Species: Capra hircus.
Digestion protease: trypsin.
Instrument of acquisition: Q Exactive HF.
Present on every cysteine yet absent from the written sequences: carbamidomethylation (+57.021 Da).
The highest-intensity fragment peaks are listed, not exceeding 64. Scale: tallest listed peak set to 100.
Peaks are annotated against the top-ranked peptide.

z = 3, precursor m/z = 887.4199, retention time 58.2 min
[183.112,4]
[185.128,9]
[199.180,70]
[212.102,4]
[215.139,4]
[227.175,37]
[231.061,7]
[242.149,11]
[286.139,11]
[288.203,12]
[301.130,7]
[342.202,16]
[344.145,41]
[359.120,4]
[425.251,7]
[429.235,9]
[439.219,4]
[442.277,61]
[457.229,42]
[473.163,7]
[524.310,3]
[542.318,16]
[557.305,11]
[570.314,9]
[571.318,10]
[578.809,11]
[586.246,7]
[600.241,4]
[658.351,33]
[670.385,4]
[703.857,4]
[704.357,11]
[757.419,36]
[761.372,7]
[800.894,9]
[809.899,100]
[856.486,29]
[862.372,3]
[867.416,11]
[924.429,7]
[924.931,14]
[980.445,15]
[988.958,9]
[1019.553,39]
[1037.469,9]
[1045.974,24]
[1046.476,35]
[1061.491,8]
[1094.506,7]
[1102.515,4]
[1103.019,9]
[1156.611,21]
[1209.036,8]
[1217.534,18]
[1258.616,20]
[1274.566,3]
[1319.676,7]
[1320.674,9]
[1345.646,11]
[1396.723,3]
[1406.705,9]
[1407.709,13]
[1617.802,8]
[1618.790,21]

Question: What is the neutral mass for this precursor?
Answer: The m/z less the proton mass (1.00728), all multiplied by 3, is 2659.238 Da.

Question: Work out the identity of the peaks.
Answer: 199.180: a2+, 227.175: b2+, 231.061: int DD, 301.130: int YH, 342.202: b3+, 344.145: int LDD, 359.120: int QDD, 425.251: y4-NH3+, 429.235: a4+, 439.219: b4-H2O+, 442.277: y4+, 457.229: b4+, 473.163: int NQDD, 542.318: a5+, 570.314: b5+, 571.318: y5+, 578.809: y10++, 600.241: int PN[Deamidated]SYH, 658.351: y6+, 703.857: y12++, 757.419: y7+, 761.372: y13++, 800.894: y14-H2O++, 809.899: y14++, 856.486: y8+, 867.416: y15++, 924.931: y16++, 980.445: y17-NH3++, 988.958: y17++, 1019.553: y9+, 1037.469: y18-NH3++, 1045.974: y18++, 1046.476: y18++ M+1, 1102.515: y19++, 1103.019: y19++ M+1, 1156.611: y10+, 1209.036: y21-NH3++, 1217.534: y21++, 1319.676: y11+, 1320.674: y11+ M+1, 1406.705: y12+, 1407.709: y12+ M+1, 1618.790: y14+

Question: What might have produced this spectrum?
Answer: LLDDLNQDDPN[Deamidated]SYHYVVSEPLGR (98%)

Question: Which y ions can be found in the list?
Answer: y4, y5, y6, y7, y8, y9, y10, y11, y12, y13, y14, y15, y16, y17, y18, y19 and y21.